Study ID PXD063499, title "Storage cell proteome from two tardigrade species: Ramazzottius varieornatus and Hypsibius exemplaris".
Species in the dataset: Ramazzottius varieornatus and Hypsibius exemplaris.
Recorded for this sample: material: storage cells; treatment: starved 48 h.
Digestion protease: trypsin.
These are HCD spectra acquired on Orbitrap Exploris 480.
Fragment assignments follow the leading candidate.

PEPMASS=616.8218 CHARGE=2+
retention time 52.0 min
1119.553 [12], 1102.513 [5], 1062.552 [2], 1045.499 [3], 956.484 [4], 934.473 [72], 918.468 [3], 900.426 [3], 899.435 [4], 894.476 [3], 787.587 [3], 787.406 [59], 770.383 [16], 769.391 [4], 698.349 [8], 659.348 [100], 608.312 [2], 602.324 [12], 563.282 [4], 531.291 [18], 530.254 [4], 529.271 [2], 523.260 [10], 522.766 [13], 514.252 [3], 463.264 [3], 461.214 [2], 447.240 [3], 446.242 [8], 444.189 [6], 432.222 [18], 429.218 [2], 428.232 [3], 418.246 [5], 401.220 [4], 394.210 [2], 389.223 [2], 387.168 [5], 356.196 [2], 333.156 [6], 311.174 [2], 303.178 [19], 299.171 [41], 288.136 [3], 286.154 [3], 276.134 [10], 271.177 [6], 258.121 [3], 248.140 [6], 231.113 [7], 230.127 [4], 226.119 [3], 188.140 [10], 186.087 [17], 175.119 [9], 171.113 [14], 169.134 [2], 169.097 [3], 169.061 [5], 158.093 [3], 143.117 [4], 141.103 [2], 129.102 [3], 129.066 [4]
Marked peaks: 175.119 = y1; 303.178 = y3; 432.222 = y4; 531.291 = y5; 602.324 = y6; 659.348 = y7; 787.406 = y8; 394.210 = y8 2+; 934.473 = y9; 1119.553 = y11; 171.113 = b2; 299.171 = b3; 446.242 = b4; 158.093 = y1-NH3; 286.154 = y3-NH3; 769.391 = y8-H2O; 770.383 = y8-NH3; 1045.499 = y10-NH3; 522.766 = y10-H2O 2+; 523.260 = y10-NH3 2+; 428.232 = b4-H2O; 429.218 = b4-NH3; 143.117 = a2; 271.177 = a3; 418.246 = a4; 608.312 = precursor-NH3 2+; 129.066 = internal GA; 186.087 = internal GQ; 248.140 = internal QF-CO; 276.134 = internal QF; 333.156 = internal GQF; 356.196 = internal QGAV; 461.214 = internal GQFQ
Leading candidate: LGQFQGAVEGAR 0.99
Modified residues: none
Elemental formula: C53H85N17O17
Mass error: -1.5 ppm
Share of listed intensity explained: 81%
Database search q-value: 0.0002
Source protein: Clathrin heavy chain (RvY_15748-1, A0A1D1W0K7)
Stretches of unproven order: G10-A11